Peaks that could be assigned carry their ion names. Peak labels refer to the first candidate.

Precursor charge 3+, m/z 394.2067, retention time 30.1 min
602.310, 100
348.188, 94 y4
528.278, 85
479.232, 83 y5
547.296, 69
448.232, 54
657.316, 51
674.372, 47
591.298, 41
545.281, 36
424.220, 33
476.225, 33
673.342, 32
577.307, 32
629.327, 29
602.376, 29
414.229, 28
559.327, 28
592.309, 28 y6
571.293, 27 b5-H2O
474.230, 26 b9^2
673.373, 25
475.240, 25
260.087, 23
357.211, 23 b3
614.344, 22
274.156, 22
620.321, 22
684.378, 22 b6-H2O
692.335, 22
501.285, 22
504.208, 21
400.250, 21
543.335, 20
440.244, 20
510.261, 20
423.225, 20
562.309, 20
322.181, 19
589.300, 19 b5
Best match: LKDMTLMGGSK
Match confidence: 99%
Mods: none; Precursor mass error: -0.8 ppm; Share of listed intensity explained: 23%; Precursor neutral mass: 1179.598 Da

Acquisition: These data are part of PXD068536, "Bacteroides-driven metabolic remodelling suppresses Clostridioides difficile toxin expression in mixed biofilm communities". Species of origin: Phocaeicola dorei CL02T00C15. Experimental condition: strain: CL02T00C15; medium: SAB+ broth. The protease used was trypsin. Recorded on timsTOF Pro.